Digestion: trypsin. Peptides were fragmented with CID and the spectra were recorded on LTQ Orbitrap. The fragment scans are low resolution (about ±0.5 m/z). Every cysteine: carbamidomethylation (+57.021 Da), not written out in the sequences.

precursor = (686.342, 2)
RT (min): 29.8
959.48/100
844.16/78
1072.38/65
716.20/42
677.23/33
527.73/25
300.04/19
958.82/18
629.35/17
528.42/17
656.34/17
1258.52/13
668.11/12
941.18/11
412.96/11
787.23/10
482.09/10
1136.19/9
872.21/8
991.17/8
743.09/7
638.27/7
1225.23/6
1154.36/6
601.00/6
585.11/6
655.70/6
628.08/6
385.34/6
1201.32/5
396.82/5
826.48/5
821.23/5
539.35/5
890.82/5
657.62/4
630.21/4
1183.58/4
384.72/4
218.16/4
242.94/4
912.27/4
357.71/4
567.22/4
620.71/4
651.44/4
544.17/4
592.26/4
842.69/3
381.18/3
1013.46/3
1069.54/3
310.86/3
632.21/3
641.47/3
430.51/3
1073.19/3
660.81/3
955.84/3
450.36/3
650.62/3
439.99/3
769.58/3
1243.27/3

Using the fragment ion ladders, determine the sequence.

Since the precursor at m/z 686.342 has charge 2+, its neutral mass is 1370.669 Da.

y ladder, starting at 19.018 for water plus a proton, read from the C-terminus:
y2 218.16: +199.14 = perhaps A + K/Q (order unknown)
y3 381.18: +163.02 = Y
y4 482.09: +100.91 = T
y5 629.35: +147.26 = F
y6 716.20: +86.85 = S
y7 787.23: +71.03 = A
y8 844.16: +56.93 = G
y9 959.48: +115.32 = D
y10 1072.38: +112.90 = L/I
y11 1201.32: +128.94 = E
y12 1258.52: +57.20 = G
The last y ion falls 113.16 short of MH+, which corresponds to L/I

With a proton (1.007) as the starting point, the b ladder from the N-terminus reads:
b 300.04: +299.03 = perhaps L/I + W (order unknown)
b 412.96: +112.92 = L/I
b 585.11: +172.15 = perhaps A + T, or D + G (order unknown)
b 656.34: +71.23 = A
b 743.09: +86.75 = S
b 991.17: +248.08 = perhaps F + T, or M(+15.99) + T (order unknown)
b 1154.36: +163.19 = Y
b 1225.23: +70.87 = A
Gap from the last b ion to MH+ - H2O: 128.44 = K/Q

Peptide matched to the spectrum: LGEIDGASFTYAK, computed mass 1370.672 Da. Caveat: nothing in these steps tells L from I or K from Q.

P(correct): 99%
Assigned peaks:
- 218.16: y2
- 381.18: y3
- 482.09: y4
- 629.35: y5
- 716.20: y6
- 787.23: y7
- 844.16: y8
- 959.48: y9
- 1072.38: y10
- 1201.32: y11
- 1258.52: y12
- 300.04: b3
- 412.96: b4
- 585.11: b6
- 656.34: b7
- 743.09: b8
- 991.17: b10
- 1154.36: b11
- 1225.23: b12
- 941.18: y9-H2O
- 567.22: b6-H2O
- 638.27: b7-H2O
- 872.21: b9-H2O
- 1136.19: b11-H2O
- 677.23: p-H2O++
- 630.21: y5 isotope
- 1073.19: y10 isotope